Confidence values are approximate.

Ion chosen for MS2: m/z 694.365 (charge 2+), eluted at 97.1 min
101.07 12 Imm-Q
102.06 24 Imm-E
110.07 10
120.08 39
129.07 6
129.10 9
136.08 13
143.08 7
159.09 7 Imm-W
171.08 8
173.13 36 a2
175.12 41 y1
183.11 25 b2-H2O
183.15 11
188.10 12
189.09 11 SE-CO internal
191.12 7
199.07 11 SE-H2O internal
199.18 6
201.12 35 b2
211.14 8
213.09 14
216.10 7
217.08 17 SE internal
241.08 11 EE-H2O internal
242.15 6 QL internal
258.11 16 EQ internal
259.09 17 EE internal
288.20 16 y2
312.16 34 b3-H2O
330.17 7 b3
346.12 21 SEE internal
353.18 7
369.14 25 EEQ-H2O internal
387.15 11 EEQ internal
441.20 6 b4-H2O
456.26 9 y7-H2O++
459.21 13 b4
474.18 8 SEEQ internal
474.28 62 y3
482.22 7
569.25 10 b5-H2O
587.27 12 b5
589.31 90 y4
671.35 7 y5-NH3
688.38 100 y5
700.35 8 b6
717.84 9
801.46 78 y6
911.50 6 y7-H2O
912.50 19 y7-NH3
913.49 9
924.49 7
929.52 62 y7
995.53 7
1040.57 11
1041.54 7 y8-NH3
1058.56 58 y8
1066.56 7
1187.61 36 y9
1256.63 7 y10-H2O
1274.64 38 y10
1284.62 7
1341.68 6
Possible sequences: {"LSEEQLVDWLR": "confident, 99%"}
Calculated monoisotopic mass: 1386.7143 Da; Explained intensity: 81%; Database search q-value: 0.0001; Source protein: DNA-protecting protein DprA (dprA, A0ABX6EKI3); Residues: 9-19; Measured neutral mass: 1386.715 Da; Order taken from the database: none

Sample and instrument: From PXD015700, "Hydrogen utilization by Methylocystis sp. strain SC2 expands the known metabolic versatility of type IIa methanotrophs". The origin of the sample is Methylocystis hydrogenophila. Experimental condition: strain: SC2; material: cells. Digestion protease: trypsin. Instrument for these spectra: Q Exactive.